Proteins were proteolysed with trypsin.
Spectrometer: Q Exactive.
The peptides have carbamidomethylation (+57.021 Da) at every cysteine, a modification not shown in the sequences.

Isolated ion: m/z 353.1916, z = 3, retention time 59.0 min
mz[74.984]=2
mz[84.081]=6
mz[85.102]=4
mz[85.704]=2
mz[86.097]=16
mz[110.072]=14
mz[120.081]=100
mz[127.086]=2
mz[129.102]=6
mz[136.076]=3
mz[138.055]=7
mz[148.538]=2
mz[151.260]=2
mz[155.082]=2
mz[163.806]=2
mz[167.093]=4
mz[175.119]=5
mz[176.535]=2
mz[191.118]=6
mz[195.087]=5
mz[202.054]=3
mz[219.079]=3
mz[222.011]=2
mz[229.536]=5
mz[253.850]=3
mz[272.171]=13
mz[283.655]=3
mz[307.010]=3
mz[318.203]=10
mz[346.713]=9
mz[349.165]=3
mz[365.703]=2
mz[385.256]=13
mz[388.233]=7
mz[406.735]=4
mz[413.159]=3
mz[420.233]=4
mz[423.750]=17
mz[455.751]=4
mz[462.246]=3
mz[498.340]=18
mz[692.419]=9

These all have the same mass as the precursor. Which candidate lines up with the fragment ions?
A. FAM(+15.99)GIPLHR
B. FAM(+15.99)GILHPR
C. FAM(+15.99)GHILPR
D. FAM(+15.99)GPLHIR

C, that is, FAM(+15.99)GHILPR.

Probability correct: 99%
Peak assignments: 86.097 (immonium L/I), 110.072 (immonium H), 120.081 (immonium F), 167.093 (internal GH-CO), 175.119 (y1), 191.118 (a2), 195.087 (internal GH), 219.079 (internal AM(+15.99)), 272.171 (y2), 318.203 (y5^2), 346.713 (y6^2), 385.256 (y3), 388.233 (y7-CH4SO^2), 413.159 (internal AM(+15.99)GH), 420.233 (y7^2), 423.750 (y8-CH4SO^2), 455.751 (y8^2), 498.340 (y4), 692.419 (y6)